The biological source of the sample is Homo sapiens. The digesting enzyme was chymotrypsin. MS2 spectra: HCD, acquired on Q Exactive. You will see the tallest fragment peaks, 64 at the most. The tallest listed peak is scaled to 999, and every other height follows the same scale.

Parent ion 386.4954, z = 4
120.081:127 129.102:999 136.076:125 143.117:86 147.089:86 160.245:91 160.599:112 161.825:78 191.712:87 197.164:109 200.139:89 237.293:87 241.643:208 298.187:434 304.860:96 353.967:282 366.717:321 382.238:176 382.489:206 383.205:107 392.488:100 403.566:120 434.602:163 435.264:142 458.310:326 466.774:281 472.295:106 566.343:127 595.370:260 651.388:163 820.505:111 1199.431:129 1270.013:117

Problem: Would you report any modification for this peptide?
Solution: Modifications to report: none.

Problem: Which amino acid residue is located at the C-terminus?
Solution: That is leucine or isoleucine (L/I).

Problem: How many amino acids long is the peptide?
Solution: A total of 14 residues.

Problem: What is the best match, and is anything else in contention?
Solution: {"KLGLAKSIHHARVL": "very high"}

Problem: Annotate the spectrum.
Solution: 298.187 is y(5)^2, 366.717 is y(6)^2, 382.238 is prec-17^4, 382.489 is prec-17^4 isotope, 434.602 is y(12)^3, 458.310 is y(4), 466.774 is y(8)^2, 472.295 is y(13)^3, 566.343 is y(10)^2, 595.370 is y(5), 651.388 is y(12)^2

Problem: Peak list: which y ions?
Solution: y4, y5, y6, y8, y10, y12 and y13.

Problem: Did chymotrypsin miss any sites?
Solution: 2 in total, after L2 and L4.

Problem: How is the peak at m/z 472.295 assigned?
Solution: m/z 472.295 is y(13)^3: the last 13 residues (LGLAKSIHHARVL), charge 3+.